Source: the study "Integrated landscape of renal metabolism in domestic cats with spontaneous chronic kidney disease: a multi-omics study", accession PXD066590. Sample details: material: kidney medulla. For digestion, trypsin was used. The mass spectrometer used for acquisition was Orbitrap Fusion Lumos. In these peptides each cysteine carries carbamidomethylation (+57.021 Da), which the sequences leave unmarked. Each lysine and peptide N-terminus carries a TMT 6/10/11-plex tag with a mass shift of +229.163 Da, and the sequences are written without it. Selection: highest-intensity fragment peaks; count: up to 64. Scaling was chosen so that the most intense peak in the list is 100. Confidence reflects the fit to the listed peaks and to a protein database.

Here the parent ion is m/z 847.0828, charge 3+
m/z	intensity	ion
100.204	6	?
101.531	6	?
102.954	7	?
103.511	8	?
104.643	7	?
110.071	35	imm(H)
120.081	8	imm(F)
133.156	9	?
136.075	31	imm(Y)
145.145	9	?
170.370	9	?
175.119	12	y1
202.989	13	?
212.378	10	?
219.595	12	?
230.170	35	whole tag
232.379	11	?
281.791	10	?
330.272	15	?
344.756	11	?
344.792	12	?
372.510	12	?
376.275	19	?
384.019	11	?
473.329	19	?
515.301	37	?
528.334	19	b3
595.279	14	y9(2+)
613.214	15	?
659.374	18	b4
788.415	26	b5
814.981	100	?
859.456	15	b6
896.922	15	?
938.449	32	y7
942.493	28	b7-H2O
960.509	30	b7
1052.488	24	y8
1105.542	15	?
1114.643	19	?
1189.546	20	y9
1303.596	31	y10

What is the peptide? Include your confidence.
1. NLAMEATYINHNFSQQCLR	99%

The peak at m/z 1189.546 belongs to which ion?
The peak at m/z 1189.546 is y9: the last 9 residues (HNFSQQCLR), charge 1+.